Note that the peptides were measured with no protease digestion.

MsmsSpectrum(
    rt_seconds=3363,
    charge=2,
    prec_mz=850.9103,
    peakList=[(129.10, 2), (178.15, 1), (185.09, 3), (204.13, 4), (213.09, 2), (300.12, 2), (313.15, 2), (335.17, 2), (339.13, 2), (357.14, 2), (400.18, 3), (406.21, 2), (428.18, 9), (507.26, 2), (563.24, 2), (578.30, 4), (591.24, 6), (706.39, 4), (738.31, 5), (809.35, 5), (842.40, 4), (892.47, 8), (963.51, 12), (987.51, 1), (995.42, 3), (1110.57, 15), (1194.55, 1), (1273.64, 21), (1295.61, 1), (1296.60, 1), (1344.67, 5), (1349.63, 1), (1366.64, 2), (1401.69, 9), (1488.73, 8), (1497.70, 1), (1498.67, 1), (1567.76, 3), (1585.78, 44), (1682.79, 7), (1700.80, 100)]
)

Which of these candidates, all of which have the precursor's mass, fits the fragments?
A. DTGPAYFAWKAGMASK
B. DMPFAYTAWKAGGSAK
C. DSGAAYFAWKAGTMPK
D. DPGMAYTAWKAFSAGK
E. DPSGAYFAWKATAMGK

Best fit: E

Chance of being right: 99%
Interpreted peaks: 129.10 [y1-H2O+]; 185.09 [a2+]; 204.13 [y2+]; 213.09 [b2+]; 300.12 [b3+]; 313.15 [internal PSGA]; 335.17 [y3+]; 339.13 [b4-H2O+]; 357.14 [b4+]; 400.18 [a5+]; 406.21 [y4+]; 428.18 [b5+]; 507.26 [y5+]; 563.24 [a6+]; 578.30 [y6+]; 591.24 [b6+]; 706.39 [y7+]; 738.31 [b7+]; 809.35 [b8+]; 842.40 [precursor-NH3++]; 892.47 [y8+]; 963.51 [y9+]; 995.42 [b9+]; 1110.57 [y10+]; 1194.55 [b11+]; 1273.64 [y11+]; 1295.61 [b12+]; 1344.67 [y12+]; 1366.64 [b13+]; 1401.69 [y13+]; 1488.73 [y14+]; 1567.76 [y15-H2O+]; 1585.78 [y15+]; 1700.80 [precursor+]